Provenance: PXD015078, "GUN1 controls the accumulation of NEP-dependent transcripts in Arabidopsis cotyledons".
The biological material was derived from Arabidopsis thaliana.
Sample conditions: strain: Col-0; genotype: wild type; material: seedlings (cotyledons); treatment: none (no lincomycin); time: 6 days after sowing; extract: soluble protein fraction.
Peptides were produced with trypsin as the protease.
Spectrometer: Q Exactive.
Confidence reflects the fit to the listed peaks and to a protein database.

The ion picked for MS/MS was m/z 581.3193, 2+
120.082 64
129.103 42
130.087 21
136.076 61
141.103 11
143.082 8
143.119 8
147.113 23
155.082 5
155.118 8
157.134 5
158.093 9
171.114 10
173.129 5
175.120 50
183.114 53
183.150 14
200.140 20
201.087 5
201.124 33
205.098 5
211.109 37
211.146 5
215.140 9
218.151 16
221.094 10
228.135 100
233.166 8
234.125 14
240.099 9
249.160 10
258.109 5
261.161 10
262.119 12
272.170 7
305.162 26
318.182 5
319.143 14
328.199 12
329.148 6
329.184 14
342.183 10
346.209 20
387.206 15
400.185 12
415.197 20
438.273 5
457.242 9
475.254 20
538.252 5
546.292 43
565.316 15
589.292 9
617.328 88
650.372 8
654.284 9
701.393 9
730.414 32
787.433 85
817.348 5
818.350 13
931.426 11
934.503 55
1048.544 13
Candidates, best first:
1. LNFGLAAEQAK | 99%
Chemical formula: C52H84N14O16
Precursor mass error: +4.4 ppm
Share of listed intensity explained: 68%
Bond coverage: 10 of 10
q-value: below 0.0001
Neutral mass: 1160.624 Da
Order not fixed by the main ion series: none
Peak identities:
Imm-F: 120.08
y1-H2O+: 129.10
y1-NH3+: 130.09
int AA: 143.08
int GL-CO: 143.12
y1+: 147.11
int GL: 171.11
a2+: 200.14
int AE: 201.09
y2-NH3+: 201.12
int FG: 205.10
b2-NH3+: 211.11
y2+: 218.15
b2+: 228.14
int NF-CO: 234.13
int EQ-H2O: 240.10
int EQ: 258.11
int NF: 262.12
int FGL: 318.18
int NFG: 319.14
y3-H2O+: 328.20
int AEQ: 329.15
y3-NH3+: 329.18
y3+: 346.21
int AAEQ: 400.19
b4-NH3+: 415.20
y4-H2O+: 457.24
y4+: 475.25
y5+: 546.29
y6+: 617.33
y7+: 730.41
y8+: 787.43
y9+: 934.50
y10+: 1048.54